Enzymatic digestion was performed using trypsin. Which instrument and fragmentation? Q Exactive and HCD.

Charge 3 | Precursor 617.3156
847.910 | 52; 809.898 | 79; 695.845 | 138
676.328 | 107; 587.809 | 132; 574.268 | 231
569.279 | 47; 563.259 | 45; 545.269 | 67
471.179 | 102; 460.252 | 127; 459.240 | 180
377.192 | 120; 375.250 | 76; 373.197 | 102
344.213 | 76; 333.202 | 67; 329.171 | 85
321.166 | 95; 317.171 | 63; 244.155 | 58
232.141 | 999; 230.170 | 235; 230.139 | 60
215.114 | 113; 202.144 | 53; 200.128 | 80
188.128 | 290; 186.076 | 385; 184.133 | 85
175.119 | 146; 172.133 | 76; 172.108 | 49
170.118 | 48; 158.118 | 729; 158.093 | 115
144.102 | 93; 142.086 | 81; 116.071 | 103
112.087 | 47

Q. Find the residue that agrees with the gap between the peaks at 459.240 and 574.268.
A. Gap 115.028: aspartate (D), residue mass 115.027.

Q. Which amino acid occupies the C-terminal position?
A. It is arginine (R).

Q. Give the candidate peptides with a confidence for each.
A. [TMT6plex]-NDDQK[TMT6plex]DTDLDGR (99%)

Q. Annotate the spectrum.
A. 112.087 -> imm. R-17, 158.093 -> y1-17, 175.119 -> y1, 215.114 -> y2-17, 230.170 -> tag ion, 232.141 -> y2, 344.213 -> b1, 459.240 -> b2, 460.252 -> y4, 574.268 -> b3, 587.809 -> b6^2+, 676.328 -> y6, 695.845 -> b8^2+, 809.898 -> b10^2+

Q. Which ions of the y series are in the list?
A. y1, y2, y4 and y6.

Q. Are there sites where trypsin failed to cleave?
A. Yes, 1; the enzyme did not cut after K5.

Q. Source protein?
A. Cartilage oligomeric matrix protein (Comp, Q9R0G6), residues 354 to 365 (other genes whose proteins hold it: 1).

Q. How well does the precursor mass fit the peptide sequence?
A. With a calculated m/z of 617.3146, the error comes to +1.6 ppm.